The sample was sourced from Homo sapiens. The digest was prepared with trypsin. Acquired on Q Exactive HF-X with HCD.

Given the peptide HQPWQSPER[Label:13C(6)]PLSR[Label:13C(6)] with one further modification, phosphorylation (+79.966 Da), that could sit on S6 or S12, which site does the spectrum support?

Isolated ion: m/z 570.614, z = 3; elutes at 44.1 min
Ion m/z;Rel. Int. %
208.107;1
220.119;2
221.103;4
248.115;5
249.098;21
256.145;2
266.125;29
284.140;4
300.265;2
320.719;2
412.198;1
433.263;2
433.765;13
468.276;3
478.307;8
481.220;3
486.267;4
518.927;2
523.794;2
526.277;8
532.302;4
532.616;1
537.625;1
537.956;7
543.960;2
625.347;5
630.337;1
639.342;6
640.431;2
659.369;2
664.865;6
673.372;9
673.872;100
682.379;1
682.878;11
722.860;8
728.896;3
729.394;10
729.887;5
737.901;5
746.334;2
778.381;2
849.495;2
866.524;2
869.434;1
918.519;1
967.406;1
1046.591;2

The evidence from y(7)²⁺ at 433.765, y(4) at 478.307 and y(7) at 866.524 fits S6 and not S12. HQPWQS[Phospho]PER[Label:13C(6)]PLSR[Label:13C(6)], modified at S6.

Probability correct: 99%
Assignments:
248.115  b(2)-H2O
249.098  b(2)-NH3
256.145  internal PW-CO
266.125  b(2)
284.140  internal PW
320.719  y(5)²⁺
412.198  internal QPW
433.765  y(7)²⁺
468.276  y(8)-H3PO4²⁺
478.307  y(4)
532.302  y(9)-H3PO4²⁺
537.956  precursor-H3PO4³⁺
625.347  y(10)-H3PO4²⁺
640.431  y(5)
673.872  y(11)-H3PO4²⁺
722.860  y(11)²⁺
737.901  y(12)-H3PO4²⁺
746.334  b(6)-H3PO4
778.381  y(12)-NH3²⁺
849.495  y(7)-NH3
866.524  y(7)